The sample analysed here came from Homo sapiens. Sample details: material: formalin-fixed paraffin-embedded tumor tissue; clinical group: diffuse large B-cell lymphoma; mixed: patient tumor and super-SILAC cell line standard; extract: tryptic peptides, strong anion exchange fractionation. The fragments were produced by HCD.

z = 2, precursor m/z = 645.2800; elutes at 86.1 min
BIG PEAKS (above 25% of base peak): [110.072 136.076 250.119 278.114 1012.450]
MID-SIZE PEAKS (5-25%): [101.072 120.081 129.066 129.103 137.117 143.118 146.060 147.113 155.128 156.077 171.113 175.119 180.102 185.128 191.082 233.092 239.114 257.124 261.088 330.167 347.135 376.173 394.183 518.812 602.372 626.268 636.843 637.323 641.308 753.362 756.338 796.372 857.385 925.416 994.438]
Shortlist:
1. NYSEGLTMHTH [0.90]
Mods: none | Elemental formula: C54H80N16O19S | Calculated monoisotopic mass: 1288.5506 Da | Matched intensity: 65% | Bonds covered: 7 of 10 | Source protein: Protein transport protein Sec31A (SEC31A, O94979) | Order taken from the database: N1-Y2, G5-L6, T7-M8
Ions assigned:
250.119	a2
136.076	Y immonium
110.072	H immonium
278.114	b2
1012.450	y9
796.372	y7
394.183	y3
626.268	y5
156.077	y1
257.124	y2
994.438	y9-H2O
925.416	y8
143.118	int(GL-CO)
376.173	y3-H2O
239.114	y2-H2O
347.135	b3-H2O
171.113	int(GL)
261.088	b2-NH3